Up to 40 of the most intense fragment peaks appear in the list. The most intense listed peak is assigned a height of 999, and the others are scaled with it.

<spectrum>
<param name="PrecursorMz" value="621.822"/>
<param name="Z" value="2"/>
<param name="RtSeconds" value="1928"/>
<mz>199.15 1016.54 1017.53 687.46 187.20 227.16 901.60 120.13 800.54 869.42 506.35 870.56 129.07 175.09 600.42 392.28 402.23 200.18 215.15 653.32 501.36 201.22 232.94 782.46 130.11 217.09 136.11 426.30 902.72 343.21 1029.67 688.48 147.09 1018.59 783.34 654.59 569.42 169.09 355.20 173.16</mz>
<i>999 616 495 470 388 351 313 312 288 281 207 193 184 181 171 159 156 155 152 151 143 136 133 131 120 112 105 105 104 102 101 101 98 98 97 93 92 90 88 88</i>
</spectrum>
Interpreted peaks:
147.09  y1
392.28  y4
506.35  y5
653.32  y6
782.46  y7
869.42  y8
1016.54  y9
227.16  b2
129.07  y1-H2O
217.09  y2-NH3
199.15  a2
120.13  imm(F)
870.56  y8 13C
1017.53  y9 13C
First choice: IIFSEFNSASK, 0.99
Calculated monoisotopic mass: 1241.6292 Da; Intensity explained: 51%; Bonds covered: 7 of 10; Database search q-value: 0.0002; From protein: Phosphoheptose isomerase (gmhA, P57338); Position in protein: 5-15

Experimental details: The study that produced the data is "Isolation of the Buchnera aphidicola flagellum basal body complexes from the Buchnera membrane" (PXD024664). Species sampled: Buchnera aphidicola str. APS (Acyrthosiphon pisum). Conditions of this sample: strain: APS (symbiont of Acyrthosiphon pisum); material: Buchnera cells isolated from pea aphids; host: Acyrthosiphon pisum line LSR1, 4th instar. The enzyme used for digestion was trypsin. Note that the instrument was Orbitrap Fusion. MS2 resolution: low (0.5 m/z tolerance).